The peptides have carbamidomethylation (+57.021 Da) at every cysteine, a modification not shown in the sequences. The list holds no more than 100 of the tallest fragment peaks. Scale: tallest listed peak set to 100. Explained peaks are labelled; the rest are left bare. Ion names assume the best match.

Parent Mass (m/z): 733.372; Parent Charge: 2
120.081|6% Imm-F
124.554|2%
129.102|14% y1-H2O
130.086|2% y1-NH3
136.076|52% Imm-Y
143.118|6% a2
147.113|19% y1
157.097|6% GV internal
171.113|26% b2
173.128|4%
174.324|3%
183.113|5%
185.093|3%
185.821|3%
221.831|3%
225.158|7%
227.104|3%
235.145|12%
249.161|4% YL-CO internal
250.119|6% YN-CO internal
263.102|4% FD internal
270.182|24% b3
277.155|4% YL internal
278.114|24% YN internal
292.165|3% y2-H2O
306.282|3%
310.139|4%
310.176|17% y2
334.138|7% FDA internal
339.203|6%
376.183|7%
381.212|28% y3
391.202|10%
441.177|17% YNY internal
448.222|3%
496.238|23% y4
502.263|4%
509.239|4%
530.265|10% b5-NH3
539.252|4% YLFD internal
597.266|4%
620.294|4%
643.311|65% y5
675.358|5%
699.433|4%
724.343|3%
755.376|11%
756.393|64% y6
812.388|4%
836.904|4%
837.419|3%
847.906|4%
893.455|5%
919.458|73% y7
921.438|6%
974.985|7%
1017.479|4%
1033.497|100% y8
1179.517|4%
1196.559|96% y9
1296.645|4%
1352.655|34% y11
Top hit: LGVYNYLFDAYK (confidence 0.99)
PTMs: none | Calculated mass: 1464.7289 Da | Share of listed intensity explained: 82% | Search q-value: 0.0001 | Species: Trichoplusia ni | Precursor neutral mass: 1464.729 Da

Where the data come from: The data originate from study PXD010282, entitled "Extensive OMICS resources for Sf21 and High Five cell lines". Species in the dataset: Spodoptera frugiperda and Trichoplusia ni. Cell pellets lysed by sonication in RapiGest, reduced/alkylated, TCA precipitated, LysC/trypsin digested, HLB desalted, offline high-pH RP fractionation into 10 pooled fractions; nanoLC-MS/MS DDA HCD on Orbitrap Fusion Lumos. Recorded for this sample: strain: High Five; material: cells; extract: tryptic peptides, high pH reversed-phase prefractionated; method: MaxQuant Andromeda peak list, HCD FTMS. The digesting enzyme was trypsin. Processing: isotope clusters collapsed and converted to charge 1; other peaks left as measured.